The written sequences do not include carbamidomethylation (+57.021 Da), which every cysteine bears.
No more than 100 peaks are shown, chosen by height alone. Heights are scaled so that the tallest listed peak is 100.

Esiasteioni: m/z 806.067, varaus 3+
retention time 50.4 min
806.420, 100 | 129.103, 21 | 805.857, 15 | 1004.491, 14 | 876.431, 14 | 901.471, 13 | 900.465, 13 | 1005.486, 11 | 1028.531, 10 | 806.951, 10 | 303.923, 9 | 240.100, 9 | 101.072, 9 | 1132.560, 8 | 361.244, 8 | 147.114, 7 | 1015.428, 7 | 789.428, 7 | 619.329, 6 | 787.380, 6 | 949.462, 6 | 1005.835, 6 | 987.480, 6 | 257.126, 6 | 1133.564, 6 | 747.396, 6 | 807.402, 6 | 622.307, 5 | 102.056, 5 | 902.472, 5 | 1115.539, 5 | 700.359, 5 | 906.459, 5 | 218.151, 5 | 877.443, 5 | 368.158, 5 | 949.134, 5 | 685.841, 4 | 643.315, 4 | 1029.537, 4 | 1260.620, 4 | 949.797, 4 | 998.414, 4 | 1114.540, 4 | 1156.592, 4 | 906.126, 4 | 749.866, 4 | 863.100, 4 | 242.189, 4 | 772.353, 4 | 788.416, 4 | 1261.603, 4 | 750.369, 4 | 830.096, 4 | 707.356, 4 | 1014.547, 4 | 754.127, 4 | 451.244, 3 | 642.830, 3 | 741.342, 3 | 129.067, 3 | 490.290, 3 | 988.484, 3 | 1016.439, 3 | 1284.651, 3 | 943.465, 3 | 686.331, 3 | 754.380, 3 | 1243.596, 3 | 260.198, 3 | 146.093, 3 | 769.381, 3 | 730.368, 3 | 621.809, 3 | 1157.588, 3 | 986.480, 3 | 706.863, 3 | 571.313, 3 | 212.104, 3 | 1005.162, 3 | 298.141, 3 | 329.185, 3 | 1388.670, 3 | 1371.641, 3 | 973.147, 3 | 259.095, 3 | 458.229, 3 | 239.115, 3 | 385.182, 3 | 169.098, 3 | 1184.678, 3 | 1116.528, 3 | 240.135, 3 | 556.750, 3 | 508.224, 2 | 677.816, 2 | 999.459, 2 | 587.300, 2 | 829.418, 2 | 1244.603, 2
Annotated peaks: y1 (147.114); y2 (260.198); y3 (361.244); y4 (490.290); y5 (619.329); y6 (747.396); y7 (876.431); y8 (1004.491); y9 (1132.560); y10 (1260.620); y11 (1388.670); b2 (242.189); b5 (571.313); b6 (700.359); b7 (787.380); b8 (900.465); b9 (1028.531); b10 (1156.592); b11 (1284.651); b11 2+ (642.830); b12 2+ (706.863); y1-H2O (129.103); y6-NH3 (730.368); y8-H2O (986.480); y8-NH3 (987.480); y9-H2O (1114.540); y9-NH3 (1115.539); y10-NH3 (1243.596); y10-H2O 2+ (621.809); y10-NH3 2+ (622.307); y11-NH3 (1371.641); y11-H2O 2+ (685.841); y11-NH3 2+ (686.331); y12-H2O 2+ (749.866); b7-H2O (769.381); int. QQ (257.126); int. EE (259.095); int. KEA (329.185); int. KEAE (458.229); immonium Q (101.072); immonium E (102.056); y12-H2O 2+ isotope (750.369); b8 isotope (901.471); b8 2nd isotope (902.472); y8-NH3 isotope (988.484); y8 isotope (1005.486); b9 isotope (1029.537); y9 isotope (1133.564); b10 isotope (1157.588); y10-NH3 isotope (1244.603)
Putative IDs:
1) LKEAEESLQQQQQEQEETLK - firm, 99%
Elemental formula: C100H166N28O41
Calculated mass: 2415.1765 Da
Matched intensity: 48%
Bonds covered: 16 of 19
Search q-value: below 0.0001
Organism: Mus musculus
Order not shown by the fragments: L1-K2, E3-E5

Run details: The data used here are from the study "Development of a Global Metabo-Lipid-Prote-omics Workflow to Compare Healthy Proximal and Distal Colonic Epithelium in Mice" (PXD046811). Sample origin: Mus musculus. MTBE/MeOH/NH4Cl extraction; protein pellet lysed in urea, reduced, alkylated, trypsin digested, C18 desalted; nanoLC Q Exactive HF-X, DDA, positive mode. The sample: genotype: wild type; health: healthy. The sample was digested using trypsin. Fragmentation: HCD; instrument: Q Exactive HF-X.